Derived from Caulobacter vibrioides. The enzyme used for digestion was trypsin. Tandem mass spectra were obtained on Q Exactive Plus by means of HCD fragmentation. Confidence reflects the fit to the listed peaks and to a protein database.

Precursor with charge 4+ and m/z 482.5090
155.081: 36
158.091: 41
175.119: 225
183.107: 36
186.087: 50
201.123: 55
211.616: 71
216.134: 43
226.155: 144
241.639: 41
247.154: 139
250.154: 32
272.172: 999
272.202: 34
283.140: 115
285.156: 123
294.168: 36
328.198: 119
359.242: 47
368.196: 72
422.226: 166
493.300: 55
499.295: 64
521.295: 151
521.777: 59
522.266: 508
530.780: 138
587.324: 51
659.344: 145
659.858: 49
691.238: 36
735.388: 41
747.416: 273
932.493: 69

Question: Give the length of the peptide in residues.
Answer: It has 19 residues.

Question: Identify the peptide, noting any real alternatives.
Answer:
1. AKGAPGQGSIQGQPKPYSR	secure

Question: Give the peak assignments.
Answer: [(522.266, "y4"), (747.416, "y6"), (175.119, "y1"), (659.344, "y12++"), (530.780, "y9++"), (328.198, "b4"), (283.140, "internal PGQ"), (932.493, "y8"), (521.777, "y9-H2O++"), (587.324, "y10++"), (158.091, "y1-NH3"), (241.639, "b6++")]

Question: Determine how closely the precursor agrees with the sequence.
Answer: The m/z should be 482.5091 in theory, so the error is -0.1 ppm.

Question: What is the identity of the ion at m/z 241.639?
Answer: mz=241.639; ion=b6++; description=the first 6 residues (AKGAPG), charge 2+

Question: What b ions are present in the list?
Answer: b4 and b6.

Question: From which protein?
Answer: peptidylprolyl isomerase (CCNA_01030, A0A0H3C5B3), residues 81 to 99.